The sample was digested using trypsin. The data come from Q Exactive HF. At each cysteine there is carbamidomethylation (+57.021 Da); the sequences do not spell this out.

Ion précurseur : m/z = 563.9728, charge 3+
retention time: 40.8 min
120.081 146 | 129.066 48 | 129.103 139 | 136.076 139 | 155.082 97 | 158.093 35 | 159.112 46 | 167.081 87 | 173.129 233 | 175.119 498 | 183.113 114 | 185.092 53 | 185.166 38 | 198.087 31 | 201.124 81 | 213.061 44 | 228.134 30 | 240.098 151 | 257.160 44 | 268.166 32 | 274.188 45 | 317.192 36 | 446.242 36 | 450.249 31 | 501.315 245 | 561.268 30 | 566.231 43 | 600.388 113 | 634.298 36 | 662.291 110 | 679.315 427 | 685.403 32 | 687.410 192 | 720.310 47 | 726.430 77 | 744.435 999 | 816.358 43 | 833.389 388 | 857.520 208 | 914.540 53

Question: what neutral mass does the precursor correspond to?
A neutral mass of 1688.897 Da follows from (m/z − 1.00728) × 3.

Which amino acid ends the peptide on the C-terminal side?
Residue: arginine (R).

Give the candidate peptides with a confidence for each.
- IGAHADNPGLGSVNLVR | near certain

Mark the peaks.
y7+ 744.435 | y1+ 175.119 | b7+ 679.315 | b9+ 833.389 | y4+ 501.315 | y8+ 857.520 | y6+ 687.410 | y5+ 600.388 | b7-NH3+ 662.291 | PG internal 155.082 | y7-H2O+ 726.430 | y9+ 914.540 | GA internal 129.066 | y2+ 274.188 | y2-NH3+ 257.160 | b9-NH3+ 816.358 | y1-NH3+ 158.093 | PGL internal 268.166 | b5+ 450.249 | NL internal 228.134

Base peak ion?
m/z 744.435 is y7+: the last 7 residues (GSVNLVR), charge 1+.

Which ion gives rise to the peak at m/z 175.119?
The peak at m/z 175.119 belongs to y1+, i.e. the last residue (R), charge 1+.